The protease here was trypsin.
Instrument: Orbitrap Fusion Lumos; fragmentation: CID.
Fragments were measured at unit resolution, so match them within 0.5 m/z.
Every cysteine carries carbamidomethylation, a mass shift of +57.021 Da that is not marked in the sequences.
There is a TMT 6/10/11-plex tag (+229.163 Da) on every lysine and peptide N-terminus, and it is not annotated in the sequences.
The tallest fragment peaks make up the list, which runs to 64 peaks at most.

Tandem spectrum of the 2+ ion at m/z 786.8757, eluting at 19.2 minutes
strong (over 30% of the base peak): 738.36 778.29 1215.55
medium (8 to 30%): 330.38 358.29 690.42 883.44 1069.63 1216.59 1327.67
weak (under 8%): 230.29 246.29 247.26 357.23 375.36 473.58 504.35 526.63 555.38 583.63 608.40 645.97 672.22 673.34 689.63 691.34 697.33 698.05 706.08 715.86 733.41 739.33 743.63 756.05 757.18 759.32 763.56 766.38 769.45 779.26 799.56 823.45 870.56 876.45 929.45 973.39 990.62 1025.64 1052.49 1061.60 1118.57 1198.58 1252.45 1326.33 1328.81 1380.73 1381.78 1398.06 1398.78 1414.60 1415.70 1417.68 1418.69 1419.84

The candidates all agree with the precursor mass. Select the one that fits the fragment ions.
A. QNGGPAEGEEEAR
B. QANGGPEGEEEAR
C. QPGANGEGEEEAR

Option C, QPGANGEGEEEAR. Matched fragment ions of the b and y series: 12 for A, 13 for B and 18 for C.

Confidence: almost certain
Fragment annotation:
246.29 y2
375.36 y3
504.35 y4
690.42 y6
876.45 y8
990.62 y9
1061.60 y10
1118.57 y11
1215.55 y12
608.40 y12^2
358.29 b1
697.33 b5
883.44 b7
1069.63 b9
1327.67 b11
1398.78 b12
673.34 y6-17
973.39 y9-17
1380.73 b12-18
330.38 a1
778.29 precursor-18^2
691.34 y6 iso1
1216.59 y12 iso1
1328.81 b11 iso1